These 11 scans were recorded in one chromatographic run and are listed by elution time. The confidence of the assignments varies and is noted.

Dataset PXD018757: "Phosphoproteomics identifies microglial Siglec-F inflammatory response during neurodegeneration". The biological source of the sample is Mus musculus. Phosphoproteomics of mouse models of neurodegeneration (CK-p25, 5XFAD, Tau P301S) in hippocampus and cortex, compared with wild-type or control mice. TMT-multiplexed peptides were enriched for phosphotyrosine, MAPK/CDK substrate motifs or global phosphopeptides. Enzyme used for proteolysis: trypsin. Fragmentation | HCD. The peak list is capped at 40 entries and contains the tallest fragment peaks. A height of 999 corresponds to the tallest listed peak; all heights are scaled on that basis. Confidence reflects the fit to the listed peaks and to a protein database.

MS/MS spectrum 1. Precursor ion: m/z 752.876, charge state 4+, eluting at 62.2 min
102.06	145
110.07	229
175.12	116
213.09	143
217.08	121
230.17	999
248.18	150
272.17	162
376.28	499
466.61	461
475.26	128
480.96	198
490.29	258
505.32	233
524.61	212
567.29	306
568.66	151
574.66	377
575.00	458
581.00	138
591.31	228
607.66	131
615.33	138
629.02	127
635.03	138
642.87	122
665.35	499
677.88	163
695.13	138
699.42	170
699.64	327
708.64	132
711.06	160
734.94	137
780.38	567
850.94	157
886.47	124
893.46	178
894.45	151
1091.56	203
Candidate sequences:
#1 [+229.1629]-QQEVTRK[+229.1629]S[+79.9663]APSS[+79.9663]PTLDC[+57.0215]EK[+229.1629]: 50%
#2 [+229.1629]-QQEVT[+79.9663]RK[+229.1629]SAPSS[+79.9663]PTLDC[+57.0215]EK[+229.1629]: 30%
#3 [+229.1629]-QQEVTRK[+229.1629]S[+79.9663]APS[+79.9663]SPTLDC[+57.0215]EK[+229.1629]: 10%
#4 [+229.1629]-QQEVT[+79.9663]RK[+229.1629]SAPS[+79.9663]SPTLDC[+57.0215]EK[+229.1629]: 5%
Positional isomers that this scan does not fully resolve.
Observed mass: 3007.475 Da
Fragment ions, assuming the first: cleaved tag = 230.17, y(4) = 780.38, y(3) = 665.35, y(1) = 376.28, y(2) = 505.32, y(7) = 1091.56, y(5) = 893.46, b(8)-H3PO4++ = 699.42, imm E = 102.06, b(3) = 615.33, b(9)-H3PO4++ = 734.94

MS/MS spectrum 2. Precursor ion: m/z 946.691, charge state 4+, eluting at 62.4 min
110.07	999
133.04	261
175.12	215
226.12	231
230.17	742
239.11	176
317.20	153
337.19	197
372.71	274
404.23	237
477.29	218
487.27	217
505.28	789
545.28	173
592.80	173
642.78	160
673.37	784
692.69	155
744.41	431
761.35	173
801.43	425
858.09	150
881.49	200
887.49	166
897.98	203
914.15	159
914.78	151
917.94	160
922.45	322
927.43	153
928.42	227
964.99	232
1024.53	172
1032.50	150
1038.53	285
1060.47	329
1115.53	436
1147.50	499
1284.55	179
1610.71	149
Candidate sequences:
#1 [+229.1629]-SSTPAAGC[+57.0215]AT[+79.9663]PTEK[+229.1629]EFPQTHSDPSSEQQNR: 85%
#2 [+229.1629]-SSTPAAGC[+57.0215]ATPT[+79.9663]EK[+229.1629]EFPQTHSDPSSEQQNR: 15%
Positional isomers that this scan does not fully resolve.
Modifications: a TMT 6/10/11-plex tag on the N-terminus, carbamidomethylation on C8, phosphorylation on T10 and a TMT 6/10/11-plex tag on K14; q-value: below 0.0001; Observed mass: 3782.735 Da
Fragment ions, assuming the first: imm H = 110.07, b(3) = 505.28, b(5) = 673.37, cleaved tag = 230.17, y(10) = 1147.50, b(10)-H3PO4 = 1115.53, b(6) = 744.41, b(7) = 801.43, y(9) = 1060.47, b(16)-H3PO4++ = 1038.53, imm C(cam) = 133.04, b(2) = 404.23, b(15)-H3PO4++ = 964.99, int(PQ) = 226.12, y(8)-NH3 = 928.42, a(3) = 477.29, b(3)-H2O = 487.27, y(1) = 175.12, y(11) = 1284.55, int(TH) = 239.11, y(4) = 545.28, y(6) = 761.35, y(11)++ = 642.78, b(1) = 317.20, y(8)-H2O = 927.43, b(9) = 1032.50, y(14) = 1610.71

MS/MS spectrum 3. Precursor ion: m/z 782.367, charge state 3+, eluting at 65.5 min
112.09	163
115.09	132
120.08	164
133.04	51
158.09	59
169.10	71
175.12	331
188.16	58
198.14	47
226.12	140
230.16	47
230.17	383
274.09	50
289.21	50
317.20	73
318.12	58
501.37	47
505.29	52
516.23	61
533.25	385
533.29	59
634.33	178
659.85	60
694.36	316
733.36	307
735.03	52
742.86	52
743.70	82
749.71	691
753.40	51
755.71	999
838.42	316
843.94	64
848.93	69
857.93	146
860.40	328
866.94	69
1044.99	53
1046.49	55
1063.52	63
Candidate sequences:
#1 [+229.1629]-SSETFGPAGVRS[+79.9663]PTEPTC[+57.0215]R: 99%
Modifications: a TMT 6/10/11-plex tag on the N-terminus, phosphorylation on S12 and carbamidomethylation on C18; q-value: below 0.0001; Observed mass: 2344.079 Da
Fragment ions: parent-H3PO4+++ = 749.71, y(4) = 533.25, cleaved tag = 230.17, y(1) = 175.12, y(7) = 860.40, b(12)-H3PO4++ = 694.36, b(6) = 838.42, b(4) = 634.33, imm F = 120.08, imm R-NH3 = 112.09, b(15)-H3PO4++ = 857.93, int(GPA) = 226.12, b(1) = 317.20, int(PA) = 169.10, b(9) = 1063.52, y(4)-NH3 = 516.23, b(11)++ = 659.85, y(1)-NH3 = 158.09, y(2)-NH3 = 318.12, a(3) = 505.29, imm C(cam) = 133.04, a(1) = 289.21

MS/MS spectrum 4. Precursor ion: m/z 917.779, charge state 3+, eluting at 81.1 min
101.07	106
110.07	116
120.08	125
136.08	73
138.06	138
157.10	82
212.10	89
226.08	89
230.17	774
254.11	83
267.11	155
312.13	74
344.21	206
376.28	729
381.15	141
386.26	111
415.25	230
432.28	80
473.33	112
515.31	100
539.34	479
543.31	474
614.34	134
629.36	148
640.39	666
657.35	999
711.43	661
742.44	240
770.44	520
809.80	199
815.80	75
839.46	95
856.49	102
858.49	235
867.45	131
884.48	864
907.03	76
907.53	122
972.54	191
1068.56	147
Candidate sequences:
#1 [+229.1629]-NAQNINPSSSQNS[+79.9663]QNFATYK[+229.1629]: 35%
#2 [+229.1629]-NAQNINPSSS[+79.9663]QNSQNFATYK[+229.1629]: 30%
#3 [+229.1629]-NAQNINPSS[+79.9663]SQNSQNFATYK[+229.1629]: 25%
Positional isomers that this scan does not fully resolve.
Observed mass: 2750.315 Da
Fragment ions, assuming the first: b(4) = 657.35, b(6) = 884.48, cleaved tag = 230.17, y(1) = 376.28, y(3) = 640.39, y(4) = 711.43, b(5) = 770.44, y(2) = 539.34, b(3) = 543.31, a(5) = 742.44, y(5) = 858.49, b(2) = 415.25, b(1) = 344.21, y(6) = 972.54, a(4) = 629.36, b(8) = 1068.56, b(6)-NH3 = 867.45, imm F = 120.08, imm Q = 101.07, a(6) = 856.49, a(3) = 515.31, int(NP) = 212.10, imm Y = 136.08

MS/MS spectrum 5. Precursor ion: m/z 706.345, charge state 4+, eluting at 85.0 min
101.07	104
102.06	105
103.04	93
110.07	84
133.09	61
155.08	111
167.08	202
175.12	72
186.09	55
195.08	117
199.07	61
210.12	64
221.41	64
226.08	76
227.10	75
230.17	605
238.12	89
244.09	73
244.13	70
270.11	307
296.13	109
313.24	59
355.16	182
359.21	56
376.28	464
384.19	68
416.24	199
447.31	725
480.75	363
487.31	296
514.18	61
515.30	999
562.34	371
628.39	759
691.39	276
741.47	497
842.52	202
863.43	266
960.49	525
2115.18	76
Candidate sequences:
#1 [+229.1629]-EGVILTNENAAS[+79.9663]PEQPGDEDAK[+229.1629]: 98%
Modifications: a TMT 6/10/11-plex tag on the N-terminus, phosphorylation on S12 and a TMT 6/10/11-plex tag on K22; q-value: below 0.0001; Observed mass: 2821.351 Da
Fragment ions: b(3) = 515.30, b(4) = 628.39, y(2) = 447.31, cleaved tag = 230.17, y(7) = 960.49, b(5) = 741.47, y(1) = 376.28, y(3) = 562.34, y(7)++ = 480.75, int(PGD) = 270.11, a(3) = 487.31, y(4) = 691.39, y(6) = 863.43, b(6) = 842.52, b(2) = 416.24, int(PEQ) = 355.16, int(PG) = 155.08, imm E = 102.06, imm Q = 101.07, int(NE-H2O) = 226.08, int(PE) = 227.10, int(NE) = 244.09, int(PGDED) = 514.18, b(1) = 359.21, int(NA) = 186.09

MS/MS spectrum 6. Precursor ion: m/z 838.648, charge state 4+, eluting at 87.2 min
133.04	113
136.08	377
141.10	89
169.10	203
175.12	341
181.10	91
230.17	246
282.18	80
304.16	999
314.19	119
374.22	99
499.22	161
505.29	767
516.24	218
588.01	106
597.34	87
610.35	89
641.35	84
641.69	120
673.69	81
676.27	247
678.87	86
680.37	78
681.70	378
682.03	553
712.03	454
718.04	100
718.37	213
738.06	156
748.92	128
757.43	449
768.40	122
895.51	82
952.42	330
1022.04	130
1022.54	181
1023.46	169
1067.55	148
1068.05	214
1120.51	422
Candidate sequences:
#1 [+229.1629]-SGPRPPYK[+229.1629]GDIYC[+57.0215]S[+79.9663]DPALYC[+57.0215]PDER: 85%
#2 anything else: 15%
Modifications: a TMT 6/10/11-plex tag on the N-terminus, a TMT 6/10/11-plex tag on K8, carbamidomethylation on C13, phosphorylation on S14 and carbamidomethylation on C20; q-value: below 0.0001; Observed mass: 3350.563 Da
Fragment ions: y(2) = 304.16, b(10)+++ = 505.29, b(10)++ = 757.43, y(9) = 1120.51, imm Y = 136.08, y(1) = 175.12, y(7) = 952.42, y(5) = 676.27, cleaved tag = 230.17, y(4) = 516.24, b(15)-H3PO4++ M+1 = 1068.05, int(PA) = 169.10, y(8) = 1023.46, y(4)-NH3 = 499.22, b(15)-H3PO4++ = 1067.55, b(10)-NH3++ = 748.92, b(4)++ = 314.19, imm C(cam) = 133.04, b(2) = 374.22, int(PA-CO) = 141.10, b(4)-NH3 = 610.35, b(12)+++ = 597.34, b(12)++ = 895.51, int(PAL) = 282.18

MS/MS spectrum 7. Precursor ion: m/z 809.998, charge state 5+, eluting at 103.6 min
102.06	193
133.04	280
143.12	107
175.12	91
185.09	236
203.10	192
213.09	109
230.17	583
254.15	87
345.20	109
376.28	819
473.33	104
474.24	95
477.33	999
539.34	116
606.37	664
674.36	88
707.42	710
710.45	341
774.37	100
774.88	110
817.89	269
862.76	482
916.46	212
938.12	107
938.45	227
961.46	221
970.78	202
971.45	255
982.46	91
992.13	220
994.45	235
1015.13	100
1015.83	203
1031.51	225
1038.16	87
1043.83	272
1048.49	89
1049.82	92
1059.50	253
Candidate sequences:
#1 [+229.1629]-DELSLEDSSRGESPVTADVSRGS[+79.9663]PEC[+57.0215]VGLTETK[+229.1629]: 70%
#2 [+229.1629]-DELSLEDSSRGESPVTADVS[+79.9663]RGSPEC[+57.0215]VGLTETK[+229.1629]: 15%
#3 anything else: 15%
Positional isomers that this scan does not fully resolve.
Observed mass: 4044.954 Da
Fragment ions, assuming the first: y(2) = 477.33, y(1) = 376.28, y(4) = 707.42, y(3) = 606.37, cleaved tag = 230.17, imm C(cam) = 133.04, b(13)++ = 817.89, b(18)++ = 1059.50, int(SP) = 185.09, b(7) = 1031.51, b(25)+++ = 970.78, imm E = 102.06, b(12)++ M+1 = 774.88, b(1) = 345.20, b(12)++ = 774.37, b(2) = 474.24, b(4) = 674.36

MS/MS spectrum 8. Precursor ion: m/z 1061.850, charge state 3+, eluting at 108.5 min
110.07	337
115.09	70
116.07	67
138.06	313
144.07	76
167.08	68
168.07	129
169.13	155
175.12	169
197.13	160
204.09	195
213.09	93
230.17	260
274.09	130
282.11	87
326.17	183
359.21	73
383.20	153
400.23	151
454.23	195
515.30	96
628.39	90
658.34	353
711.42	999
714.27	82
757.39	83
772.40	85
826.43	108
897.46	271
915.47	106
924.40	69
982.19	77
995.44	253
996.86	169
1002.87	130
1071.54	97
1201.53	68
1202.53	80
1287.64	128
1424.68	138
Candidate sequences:
#1 [+229.1629]-SQSGS[+79.9663]PAAPVEQVVIHTDTSGDPTLPQR: 75%
#2 [+229.1629]-SQS[+79.9663]GSPAAPVEQVVIHTDTSGDPTLPQR: 5%
#3 [+229.1629]-S[+79.9663]QSGSPAAPVEQVVIHTDTSGDPTLPQR: 5%
Positional isomers that this scan does not fully resolve.
Observed mass: 3182.528 Da
Fragment ions, assuming the first: y(6) = 711.42, b(5)-H3PO4 = 658.34, imm H = 110.07, b(8)-H3PO4 = 897.46, cleaved tag = 230.17, b(8) = 995.44, int(PVEQ) = 454.23, int(PVE) = 326.17, y(1) = 175.12, int(PV) = 197.13, int(PV-CO) = 169.13, y(3)-NH3 = 383.20, y(3) = 400.23, y(13) = 1424.68, y(12) = 1287.64, y(7) = 826.43, y(10) = 1071.54, int(DP) = 213.09, b(7) = 924.40

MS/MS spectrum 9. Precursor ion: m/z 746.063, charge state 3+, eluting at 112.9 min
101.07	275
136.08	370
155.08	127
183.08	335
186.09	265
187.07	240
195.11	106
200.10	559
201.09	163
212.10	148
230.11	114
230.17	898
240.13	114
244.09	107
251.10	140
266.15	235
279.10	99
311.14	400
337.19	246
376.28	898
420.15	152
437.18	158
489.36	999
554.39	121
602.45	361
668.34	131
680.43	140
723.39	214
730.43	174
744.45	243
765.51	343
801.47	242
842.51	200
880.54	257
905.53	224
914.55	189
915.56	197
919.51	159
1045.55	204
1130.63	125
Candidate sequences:
#1 [+42.0106]-GTQGS[+79.9663]PVK[+229.1629]SYDYLLK[+229.1629]: 98%
Modifications: acetylation on the N-terminus, phosphorylation on S5, a TMT 6/10/11-plex tag on K8 and a TMT 6/10/11-plex tag on K15; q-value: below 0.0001; Observed mass: 2235.167 Da
Fragment ions: y(2) = 489.36, y(1) = 376.28, cleaved tag = 230.17, b(3)-H2O = 311.14, imm Y = 136.08, y(3) = 602.45, y(4) = 765.51, b(2)-H2O = 183.08, imm Q = 101.07, int(QG) = 186.09, y(5) = 880.54, y(8)++ = 744.45, y(12)-H3PO4++ = 905.53, int(K[+229.1629]SYD) = 723.39, y(10)++ = 842.51, b(2) = 201.09, int(PVK[+229.1629]SYD) = 919.51, int(TQ-H2O) = 212.10, int(SY) = 251.10, y(7) = 1130.63, int(PVK[+229.1629]) = 554.39, int(TQ) = 230.11, int(YD) = 279.10

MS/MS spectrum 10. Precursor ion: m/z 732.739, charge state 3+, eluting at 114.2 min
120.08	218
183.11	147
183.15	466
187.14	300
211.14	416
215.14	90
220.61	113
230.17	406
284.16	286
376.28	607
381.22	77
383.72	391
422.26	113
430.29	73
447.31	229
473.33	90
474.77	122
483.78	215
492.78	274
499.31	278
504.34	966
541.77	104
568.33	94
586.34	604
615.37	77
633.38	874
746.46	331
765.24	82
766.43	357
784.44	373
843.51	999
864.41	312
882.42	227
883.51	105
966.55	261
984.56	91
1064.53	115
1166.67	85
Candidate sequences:
#1 [+229.1629]-SLSS[+79.9663]PTVTLSAPLEGAK[+229.1629]: 55%
#2 [+229.1629]-SLS[+79.9663]SPTVTLSAPLEGAK[+229.1629]: 40%
Positional isomers that this scan does not fully resolve.
Observed mass: 2195.195 Da
Fragment ions, assuming the first: y(6) = 843.51, y(3) = 504.34, y(4) = 633.38, y(1) = 376.28, b(4)-H3PO4 = 586.34, int(PL-CO) = 183.15, int(PL) = 211.14, cleaved tag = 230.17, b(6)-H3PO4 = 784.44, y(5) = 746.46, b(6)-H2O = 864.41, int(TL-CO) = 187.14, b(3)-H2O = 499.31, y(8)-NH3++ = 492.78, y(2) = 447.31, b(6) = 882.42, b(8)-H2O = 1064.53, y(6)++ = 422.26, b(7)-H3PO4 = 883.51, b(8)-H3PO4 = 984.56, int(TL) = 215.14, y(4)-H2O = 615.37, b(2) = 430.29

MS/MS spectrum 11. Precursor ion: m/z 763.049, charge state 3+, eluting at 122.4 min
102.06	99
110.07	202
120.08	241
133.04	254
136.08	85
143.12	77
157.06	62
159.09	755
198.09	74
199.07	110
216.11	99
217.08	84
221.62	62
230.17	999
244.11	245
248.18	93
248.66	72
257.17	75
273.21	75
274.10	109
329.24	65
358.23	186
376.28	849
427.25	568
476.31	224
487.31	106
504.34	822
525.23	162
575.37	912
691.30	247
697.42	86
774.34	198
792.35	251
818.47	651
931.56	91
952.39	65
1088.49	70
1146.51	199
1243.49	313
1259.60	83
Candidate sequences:
#1 [+229.1629]-QS[+79.9663]PSTC[+57.0215]SEGLLGWAQK[+229.1629]: 99%
Modifications: a TMT 6/10/11-plex tag on the N-terminus, phosphorylation on S2, carbamidomethylation on C6 and a TMT 6/10/11-plex tag on K16; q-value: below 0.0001; Observed mass: 2286.125 Da
Fragment ions: cleaved tag = 230.17, y(3) = 575.37, y(1) = 376.28, y(2) = 504.34, imm W = 159.09, y(5) = 818.47, b(2)-H3PO4 = 427.25, b(9) = 1243.49, imm C(cam) = 133.04, b(5)-H2O = 792.35, b(4)-H2O = 691.30, int(GW) = 244.11, b(1) = 358.23, b(2) = 525.23, int(SE-H2O) = 199.07, int(SEG) = 274.10, y(2)-NH3 = 487.31, imm E = 102.06, int(GW-CO) = 216.11, y(6) = 931.56, int(SE) = 217.08, b(8)-H3PO4 = 1088.49, b(6)-H2O = 952.39